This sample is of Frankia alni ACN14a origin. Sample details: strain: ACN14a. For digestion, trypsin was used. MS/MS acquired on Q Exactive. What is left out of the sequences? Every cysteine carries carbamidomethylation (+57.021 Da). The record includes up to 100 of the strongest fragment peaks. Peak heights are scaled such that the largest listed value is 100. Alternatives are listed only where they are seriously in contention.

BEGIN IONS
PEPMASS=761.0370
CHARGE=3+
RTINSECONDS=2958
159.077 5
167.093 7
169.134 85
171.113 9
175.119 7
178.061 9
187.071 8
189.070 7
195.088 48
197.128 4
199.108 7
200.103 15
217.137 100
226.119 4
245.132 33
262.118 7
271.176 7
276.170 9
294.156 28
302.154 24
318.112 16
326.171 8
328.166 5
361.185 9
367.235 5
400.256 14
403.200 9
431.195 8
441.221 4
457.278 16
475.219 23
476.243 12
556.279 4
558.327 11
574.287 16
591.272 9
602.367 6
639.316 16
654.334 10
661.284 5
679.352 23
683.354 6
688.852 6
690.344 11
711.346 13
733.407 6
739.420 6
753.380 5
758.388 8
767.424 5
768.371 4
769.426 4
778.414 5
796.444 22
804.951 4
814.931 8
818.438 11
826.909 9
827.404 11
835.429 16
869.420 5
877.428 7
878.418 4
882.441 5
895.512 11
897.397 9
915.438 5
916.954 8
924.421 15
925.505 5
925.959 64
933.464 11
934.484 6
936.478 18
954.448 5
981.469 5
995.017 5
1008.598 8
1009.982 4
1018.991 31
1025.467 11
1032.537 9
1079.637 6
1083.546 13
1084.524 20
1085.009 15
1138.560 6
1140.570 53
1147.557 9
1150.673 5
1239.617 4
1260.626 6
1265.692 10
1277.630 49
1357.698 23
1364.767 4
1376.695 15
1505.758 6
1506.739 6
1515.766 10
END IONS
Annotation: 400.26 -> y4 | 457.28 -> y5 +G | 558.33 -> y6 +T | 778.41 -> y8 +GY | 835.43 -> y9 +G | 936.48 -> y10 +T | 1083.55 -> y11 +F | 1140.57 -> y12 +G | 1277.63 -> y13 +H | 639.32 -> y13++ | 1376.70 -> y14 +V | 688.85 -> y14++ | 1505.76 -> y15 +E | 753.38 -> y15++ | 826.91 -> y16++ +F | 877.43 -> y17++ +T | 925.96 -> y18++ +P | 1018.99 -> y20++ +GE | 1084.52 -> y21++ +M | 245.13 -> b2 +IM | 302.15 -> b3 +G | 431.20 -> b4 +E | 916.95 -> y18-H2O++ | 981.47 -> y19-H2O++ | 1009.98 -> y20-H2O++ | 217.14 -> a2 | 403.20 -> a4 | 159.08 -> int(TG) | 171.11 -> int(PT-CO) | 187.07 -> int(GE) | 189.07 -> int(MG) | 199.11 -> int(PT) | 318.11 -> int(MGE) | 475.22 -> int(EPTF) | 574.29 -> int(PTFEV) | 711.35 -> int(PTFEVH) | 827.40 -> y16++ M+1
Rank 1: IMGEPTFEVHGFTGGYTGPGVK, probability 99%
Mods: none
Mass error: +0.3 ppm
Intensity explained: 51%
Cleavages seen: 17 of 21
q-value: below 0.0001
From protein: Cytosolic nonspecific dipeptidase (Glutamate carboxypeptidase-like protein 1) (FRAAL3240, Q0RKS1)
Protein positions: 294-315
Species: Frankia alni
Further peaks fit a co-eluting peptide: GHVFNVLGTPLDVDKVDAETR (3+), giving 175.12 -> y1 | 195.09 -> b2 | 276.17 -> y2 | 294.16 -> b3 | 476.24 -> y4 | 591.27 -> y5 | 654.33 -> b6 | 690.34 -> y6 | 767.42 -> b7 | 818.44 -> y7 | 933.46 -> y8 | 1032.54 -> y9 | 1147.56 -> y10 | 1357.70 -> y12 | 1515.77 -> y14